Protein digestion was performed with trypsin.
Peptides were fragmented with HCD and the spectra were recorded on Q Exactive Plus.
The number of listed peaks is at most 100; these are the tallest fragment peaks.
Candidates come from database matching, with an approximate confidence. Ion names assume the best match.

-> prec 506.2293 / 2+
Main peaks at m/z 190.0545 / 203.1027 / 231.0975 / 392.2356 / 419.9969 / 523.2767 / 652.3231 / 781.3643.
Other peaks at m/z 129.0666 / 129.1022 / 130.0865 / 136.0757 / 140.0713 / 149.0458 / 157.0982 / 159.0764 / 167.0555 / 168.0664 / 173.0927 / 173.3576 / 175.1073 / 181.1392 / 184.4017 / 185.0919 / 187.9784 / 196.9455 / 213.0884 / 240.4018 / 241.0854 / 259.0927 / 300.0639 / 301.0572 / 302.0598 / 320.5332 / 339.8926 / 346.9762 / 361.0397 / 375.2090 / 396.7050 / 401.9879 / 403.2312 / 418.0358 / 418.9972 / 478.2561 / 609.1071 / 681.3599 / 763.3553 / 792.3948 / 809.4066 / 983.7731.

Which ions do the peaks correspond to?
| m/z | ion |
|---|---|
| 181.14 | y(1) |
| 392.24 | y(3) |
| 523.28 | y(4) |
| 652.32 | y(5) |
| 781.36 | y(6) |
| 231.10 | b(2) |
| 375.21 | y(3)-NH3 |
| 763.36 | y(6)-H2O |
| 213.09 | b(2)-H2O |
| 203.10 | a(2) |
| 259.09 | internal-EE |

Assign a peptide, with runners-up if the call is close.
TEEEMPNR(+6)
Conf.: 99%